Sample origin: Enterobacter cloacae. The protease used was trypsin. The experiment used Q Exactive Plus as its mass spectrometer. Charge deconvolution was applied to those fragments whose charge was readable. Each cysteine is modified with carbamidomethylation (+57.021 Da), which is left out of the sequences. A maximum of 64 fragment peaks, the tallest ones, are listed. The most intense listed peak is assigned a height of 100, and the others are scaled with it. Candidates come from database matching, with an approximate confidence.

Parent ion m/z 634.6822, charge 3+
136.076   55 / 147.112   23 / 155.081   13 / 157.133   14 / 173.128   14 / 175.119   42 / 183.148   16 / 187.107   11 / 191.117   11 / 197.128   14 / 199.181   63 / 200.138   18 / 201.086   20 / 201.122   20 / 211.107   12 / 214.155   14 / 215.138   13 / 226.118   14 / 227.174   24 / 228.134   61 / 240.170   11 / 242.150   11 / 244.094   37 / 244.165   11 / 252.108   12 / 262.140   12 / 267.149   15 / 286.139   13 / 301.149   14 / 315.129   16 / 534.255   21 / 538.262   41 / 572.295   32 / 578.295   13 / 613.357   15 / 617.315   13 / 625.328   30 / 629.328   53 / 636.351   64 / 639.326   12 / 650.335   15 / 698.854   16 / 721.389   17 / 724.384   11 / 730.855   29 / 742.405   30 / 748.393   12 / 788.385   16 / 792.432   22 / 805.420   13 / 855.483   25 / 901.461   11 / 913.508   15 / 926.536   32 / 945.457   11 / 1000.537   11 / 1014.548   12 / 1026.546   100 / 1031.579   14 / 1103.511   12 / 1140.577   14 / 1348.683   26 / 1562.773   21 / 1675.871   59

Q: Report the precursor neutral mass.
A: 1901.025 Da, i.e. (m/z − 1.00728) × 3.

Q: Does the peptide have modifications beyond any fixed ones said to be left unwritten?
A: No, nothing to report.

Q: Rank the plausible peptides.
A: LILDVAHNPHAAAYLAGR (99%)

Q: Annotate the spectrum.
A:
- 136.076: imm. Y
- 175.119: y1
- 199.181: a2
- 227.174: b2
- 242.150: internal LAG
- 286.139: internal DVA
- 639.326: y12²⁺
- 721.389: y7
- 724.384: y14²⁺
- 792.432: y8
- 1026.546: y10
- 1140.577: y11
- 1348.683: y13
- 1562.773: y15
- 1675.871: y16

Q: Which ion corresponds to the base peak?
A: It is y10 at m/z 1026.546: the last 10 residues (PHAAAYLAGR), charge 1+.